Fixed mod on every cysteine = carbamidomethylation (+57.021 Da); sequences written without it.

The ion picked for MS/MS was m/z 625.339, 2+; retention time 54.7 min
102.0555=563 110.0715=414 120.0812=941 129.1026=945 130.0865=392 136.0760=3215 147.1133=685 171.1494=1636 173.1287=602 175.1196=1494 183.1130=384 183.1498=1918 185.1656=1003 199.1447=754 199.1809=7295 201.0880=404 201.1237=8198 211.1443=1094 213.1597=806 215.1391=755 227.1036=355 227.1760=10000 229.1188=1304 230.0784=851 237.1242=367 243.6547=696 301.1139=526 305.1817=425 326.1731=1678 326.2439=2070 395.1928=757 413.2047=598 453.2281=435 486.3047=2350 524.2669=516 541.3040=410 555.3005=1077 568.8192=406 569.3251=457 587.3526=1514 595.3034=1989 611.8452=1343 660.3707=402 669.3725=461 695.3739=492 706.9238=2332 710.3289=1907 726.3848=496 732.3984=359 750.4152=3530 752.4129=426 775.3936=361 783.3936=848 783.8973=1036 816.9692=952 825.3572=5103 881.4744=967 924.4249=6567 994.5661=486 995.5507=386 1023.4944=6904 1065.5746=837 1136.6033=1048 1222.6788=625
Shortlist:
1. ILVVDDAAFMR - 99%
Modifications: none | Chemical formula: C56H92N14O16S | Theoretical neutral mass: 1248.6536 Da | Explained intensity: 49% | Bonds covered: 8 of 10 | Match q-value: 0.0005 | Residues whose order the peaks leave open: F9-M10
Peaks accounted for: b2+ (227.1760), a2+ (199.1809), y9+ (1023.4944), y8+ (924.4249), y7+ (825.3572), b3+ (326.2439), y5+ (595.3034), y6+ (710.3289), internal-VV-CO (171.1494), y1+ (175.1196), internal-LV-CO (185.1656), imm F (120.0812), internal-LV (213.1597), internal-VV (199.1447), y4+ (524.2669), y3+ (453.2281)
Apparently also in the isolation window: NKKEDQPIGVIPIDSIYTPITR (4+, m/z 625.10): y4+ (486.3047), y5+ (587.3526), y6+ (750.4152), b11+ (1222.6788)

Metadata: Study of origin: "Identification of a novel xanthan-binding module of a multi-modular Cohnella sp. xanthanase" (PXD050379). The sample under study is from Cohnella sp. Conditions of this sample: strain: 56 VKM B-36720; genome: JAZDQE000000000; material: culture supernatant (secretome); extract: in-gel tryptic digest. The proteins had been digested by trypsin. How were the spectra acquired? On Q Exactive HF, using HCD.